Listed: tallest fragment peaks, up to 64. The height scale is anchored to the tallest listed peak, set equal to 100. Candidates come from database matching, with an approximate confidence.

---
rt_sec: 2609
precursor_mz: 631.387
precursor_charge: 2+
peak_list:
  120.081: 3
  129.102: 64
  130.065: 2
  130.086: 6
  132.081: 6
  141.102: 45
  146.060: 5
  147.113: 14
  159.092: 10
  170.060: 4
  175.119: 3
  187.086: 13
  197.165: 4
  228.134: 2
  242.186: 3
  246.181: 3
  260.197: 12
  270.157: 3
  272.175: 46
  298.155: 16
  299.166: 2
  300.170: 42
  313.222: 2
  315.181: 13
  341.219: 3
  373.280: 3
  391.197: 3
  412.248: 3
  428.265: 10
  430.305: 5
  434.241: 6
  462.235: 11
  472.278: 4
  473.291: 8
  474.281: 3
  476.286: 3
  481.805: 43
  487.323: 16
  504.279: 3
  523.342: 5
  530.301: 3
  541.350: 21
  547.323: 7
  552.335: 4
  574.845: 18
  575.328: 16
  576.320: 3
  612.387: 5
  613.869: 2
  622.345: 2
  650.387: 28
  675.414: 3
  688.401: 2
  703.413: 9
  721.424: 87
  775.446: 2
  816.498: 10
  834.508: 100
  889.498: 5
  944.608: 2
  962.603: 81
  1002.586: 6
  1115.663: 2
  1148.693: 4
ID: LWKIAYGGLLK
How sure: 0.99
Molecular formula: C63H100N14O13 | Matched intensity: 77% | Bonds covered: 10 of 10 | Neutral mass: 1260.759 Da | Order not shown by the fragments: none
Marked peaks: 834.508 y8 | 721.424 y7 | 962.603 y9 | 129.102 y1-H2O | 272.175 a2 | 481.805 y9++ | 300.170 b2 | 650.387 y6 | 541.350 b4 | 574.845 y10++ | 487.323 y5 | 147.113 y1 | 315.181 int(WK) | 260.197 y2 | 159.092 Imm-W | 428.265 b3 | 473.291 y9-NH3++ | 1002.586 b9 | 130.086 y1-NH3 | 612.387 b5 | 523.342 b4-H2O | 430.305 y4 | 889.498 b8 | 1148.693 y10 | 242.186 y2-H2O | 341.219 int(GGLL) | 476.286 int(KIAY) | 391.197 int(YGGL) | 373.280 y3 | 313.222 int(KIA) | 775.446 b6 | 1115.663 b10 | 228.134 int(GGL)

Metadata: Conditions of this sample: run type: standard. Fragmentation type: HCD. Sample: chemically synthesised peptides.